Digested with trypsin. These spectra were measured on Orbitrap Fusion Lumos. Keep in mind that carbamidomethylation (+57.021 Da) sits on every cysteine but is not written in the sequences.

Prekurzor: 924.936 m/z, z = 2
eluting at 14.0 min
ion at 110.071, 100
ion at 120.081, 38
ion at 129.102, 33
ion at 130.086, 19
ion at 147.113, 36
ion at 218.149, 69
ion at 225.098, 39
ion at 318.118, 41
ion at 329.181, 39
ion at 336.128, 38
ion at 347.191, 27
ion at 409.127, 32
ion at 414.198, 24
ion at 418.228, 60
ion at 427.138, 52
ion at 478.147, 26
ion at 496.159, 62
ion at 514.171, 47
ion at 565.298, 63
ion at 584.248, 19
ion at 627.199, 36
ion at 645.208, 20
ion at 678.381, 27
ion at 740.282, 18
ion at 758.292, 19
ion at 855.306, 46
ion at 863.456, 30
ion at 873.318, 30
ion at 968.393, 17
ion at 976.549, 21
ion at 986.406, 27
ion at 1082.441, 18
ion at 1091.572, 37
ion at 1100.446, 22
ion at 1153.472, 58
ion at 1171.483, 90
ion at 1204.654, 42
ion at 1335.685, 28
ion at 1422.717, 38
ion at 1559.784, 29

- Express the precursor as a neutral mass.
  M = (m/z − 1.00728) × 2 = 1847.857 Da.

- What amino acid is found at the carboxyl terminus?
  Lysine, symbol K.

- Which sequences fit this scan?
  ECHSMLDINALFAEAK
Conf.: very strong, 99%

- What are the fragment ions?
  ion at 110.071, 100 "imm. H"
ion at 120.081, 38 "imm. F"
ion at 129.102, 33 "y1-H2O"
ion at 130.086, 19 "y1-NH3"
ion at 147.113, 36 "y1"
ion at 218.149, 69 "y2"
ion at 225.098, 39 "internal HS"
ion at 318.118, 41 "unassigned"
ion at 329.181, 39 "y3-H2O"
ion at 336.128, 38 "unassigned"
ion at 347.191, 27 "y3"
ion at 409.127, 32 "b3-H2O"
ion at 414.198, 24 "internal DINA"
ion at 418.228, 60 "y4"
ion at 427.138, 52 "b3"
ion at 478.147, 26 "unassigned"
ion at 496.159, 62 "b4-H2O"
ion at 514.171, 47 "b4"
ion at 565.298, 63 "y5"
ion at 584.248, 19 "unassigned"
ion at 627.199, 36 "b5-H2O"
ion at 645.208, 20 "b5"
ion at 678.381, 27 "y6"
ion at 740.282, 18 "b6-H2O"
ion at 758.292, 19 "b6"
ion at 855.306, 46 "b7-H2O"
ion at 863.456, 30 "y8"
ion at 873.318, 30 "b7"
ion at 968.393, 17 "b8-H2O"
ion at 976.549, 21 "y9"
ion at 986.406, 27 "b8"
ion at 1082.441, 18 "b9-H2O"
ion at 1091.572, 37 "y10"
ion at 1100.446, 22 "b9"
ion at 1153.472, 58 "b10-H2O"
ion at 1171.483, 90 "b10"
ion at 1204.654, 42 "y11"
ion at 1335.685, 28 "y12"
ion at 1422.717, 38 "y13"
ion at 1559.784, 29 "y14"

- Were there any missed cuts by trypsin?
  Count: 0.

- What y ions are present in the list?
  y1, y2, y3, y4, y5, y6, y8, y9, y10, y11, y12, y13 and y14.